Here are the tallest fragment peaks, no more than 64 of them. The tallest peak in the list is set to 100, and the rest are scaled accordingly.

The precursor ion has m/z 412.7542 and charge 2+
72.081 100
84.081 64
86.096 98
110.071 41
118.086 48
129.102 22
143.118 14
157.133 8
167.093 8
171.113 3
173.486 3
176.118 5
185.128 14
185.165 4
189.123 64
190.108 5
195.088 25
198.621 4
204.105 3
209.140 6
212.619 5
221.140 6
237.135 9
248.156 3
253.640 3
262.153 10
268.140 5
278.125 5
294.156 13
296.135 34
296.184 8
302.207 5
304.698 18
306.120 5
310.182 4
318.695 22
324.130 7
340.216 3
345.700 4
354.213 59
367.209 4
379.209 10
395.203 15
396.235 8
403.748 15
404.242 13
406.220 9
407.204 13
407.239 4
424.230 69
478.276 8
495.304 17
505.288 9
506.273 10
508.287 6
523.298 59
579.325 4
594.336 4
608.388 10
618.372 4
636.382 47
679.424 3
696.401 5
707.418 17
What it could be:
  KTGHVIAV: secure
Theoretical neutral mass: 823.4916 Da
Explained intensity: 87%
Bonds covered: 5 of 7
Protein match: Dual specificity mitogen-activated protein kinase kinase 7 (MAP2K7, O14733)
Ion assignments: 72.081 = imm(V), 86.096 = imm(L/I), 424.230 = b4+, 189.123 = y2+, 84.081 = imm(K-NH3), 354.213 = b7++, 523.298 = b5+, 118.086 = y1+, 636.382 = b6+, 110.071 = imm(H), 296.135 = internal-TGH, 195.088 = internal-GH, 318.695 = b6++, 495.304 = a5+, 707.418 = b7+, 403.748 = parent-H2O++, 395.203 = internal-TGHV, 185.128 = internal-IA, 294.156 = internal-GHV, 404.242 = parent-NH3++, 407.204 = b4-NH3+, 608.388 = a6+, 506.273 = b5-NH3+, 262.153 = b5++, 505.288 = b5-H2O+, 406.220 = b4-H2O+, 237.135 = internal-HV, 167.093 = internal-GH-CO, 396.235 = a4+, 157.133 = internal-IA-CO, 209.140 = internal-HV-CO, 212.619 = b4++, 278.125 = internal-TGH-H2O, 302.207 = y3+, 696.401 = y7+, 345.700 = b7-NH3++, 310.182 = b6-NH3++, 618.372 = b6-H2O+, 407.239 = internal-GHVI, 171.113 = y2-H2O+, 679.424 = a7+, 253.640 = b5-NH3++, 204.105 = b4-NH3++

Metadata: The sample was obtained from Homo sapiens. Conditions of this sample: run type: fraction series; strain: SK-N-MC expressing HLA-A*02:01; material: cells; health: Ewing sarcoma; treatment: interferon gamma; dose: 100 IU/mL; time: 24 h; extract: HLA class I peptides (bb7.2 immunoprecipitation); fraction: 3. Enzyme: none (no digestion step). Tandem mass spectra were obtained on Orbitrap Fusion by means of HCD fragmentation.